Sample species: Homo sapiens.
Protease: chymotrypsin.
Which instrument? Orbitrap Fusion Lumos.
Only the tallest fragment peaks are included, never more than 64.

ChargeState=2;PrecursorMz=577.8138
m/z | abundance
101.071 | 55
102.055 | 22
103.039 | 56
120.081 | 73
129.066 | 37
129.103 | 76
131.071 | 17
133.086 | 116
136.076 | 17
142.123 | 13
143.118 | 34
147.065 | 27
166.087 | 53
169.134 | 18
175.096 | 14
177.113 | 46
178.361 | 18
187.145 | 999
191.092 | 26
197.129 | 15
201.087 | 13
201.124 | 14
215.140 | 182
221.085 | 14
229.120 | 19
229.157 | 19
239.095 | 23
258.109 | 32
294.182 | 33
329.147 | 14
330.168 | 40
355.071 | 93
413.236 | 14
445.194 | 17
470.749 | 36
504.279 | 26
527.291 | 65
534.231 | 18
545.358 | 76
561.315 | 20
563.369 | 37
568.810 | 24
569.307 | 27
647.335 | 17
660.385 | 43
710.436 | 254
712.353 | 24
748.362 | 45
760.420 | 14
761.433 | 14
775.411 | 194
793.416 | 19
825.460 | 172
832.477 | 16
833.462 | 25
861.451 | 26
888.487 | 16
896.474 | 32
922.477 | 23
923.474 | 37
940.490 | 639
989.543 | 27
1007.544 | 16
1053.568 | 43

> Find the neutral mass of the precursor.
It is 1153.613 Da, since (m/z − 1.00728) × 2 gives that value.

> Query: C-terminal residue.
It is phenylalanine (F).

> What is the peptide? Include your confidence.
TLDDFRIKF
Conf.: 0.99

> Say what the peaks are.
a2: 187.145
y7: 940.490
y5: 710.436
b2: 215.140
y6: 825.460
y4-H2O: 545.358
imm F: 120.081
y8(2+): 527.291
y1: 166.087
b6: 748.362
y8: 1053.568
b3: 330.168
y4: 563.369
y7(2+): 470.749
y2: 294.182
p-NH3(2+): 569.307
b8: 989.543
b7: 861.451
p-H2O(2+): 568.810
y7-H2O: 922.477
internal-LD: 229.120
internal-DDFR: 534.231
b4: 445.194
b2-H2O: 197.129
y6(2+): 413.236
internal-LD-CO: 201.124

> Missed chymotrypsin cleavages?
n = 2; after L2 and F5.